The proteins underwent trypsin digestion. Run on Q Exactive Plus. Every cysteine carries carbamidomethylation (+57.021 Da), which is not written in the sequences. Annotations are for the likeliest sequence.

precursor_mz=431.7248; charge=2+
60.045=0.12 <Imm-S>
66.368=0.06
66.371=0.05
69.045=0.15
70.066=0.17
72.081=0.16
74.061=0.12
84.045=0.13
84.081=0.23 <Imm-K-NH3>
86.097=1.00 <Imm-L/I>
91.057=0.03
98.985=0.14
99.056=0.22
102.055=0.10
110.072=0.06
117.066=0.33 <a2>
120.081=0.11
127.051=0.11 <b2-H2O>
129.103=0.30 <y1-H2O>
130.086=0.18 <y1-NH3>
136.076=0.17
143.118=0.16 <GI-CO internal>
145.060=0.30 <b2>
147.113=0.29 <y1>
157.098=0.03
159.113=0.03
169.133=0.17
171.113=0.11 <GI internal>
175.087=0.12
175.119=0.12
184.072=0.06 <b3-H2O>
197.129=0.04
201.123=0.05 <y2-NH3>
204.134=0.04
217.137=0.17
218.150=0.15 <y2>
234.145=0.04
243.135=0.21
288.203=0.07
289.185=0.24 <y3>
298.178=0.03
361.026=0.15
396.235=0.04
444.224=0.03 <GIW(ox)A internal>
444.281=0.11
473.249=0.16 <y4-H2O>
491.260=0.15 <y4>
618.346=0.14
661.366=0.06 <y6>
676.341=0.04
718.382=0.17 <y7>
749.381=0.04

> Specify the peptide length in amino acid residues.
9 residues.

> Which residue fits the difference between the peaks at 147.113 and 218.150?
Between the peaks lies a gap of 71.037, matching alanine (A), for which the residue mass is 71.037.

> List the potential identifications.
  GSGGIW(ox)AAK	strong, 90%

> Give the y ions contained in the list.
y1, y2, y3, y4, y6 and y7.

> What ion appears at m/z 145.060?
The peak at m/z 145.060 is b2: the first 2 residues (GS), charge 1+.

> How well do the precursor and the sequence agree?
A theoretical m/z of 431.7245 puts the error at +0.7 ppm.

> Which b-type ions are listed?
b2.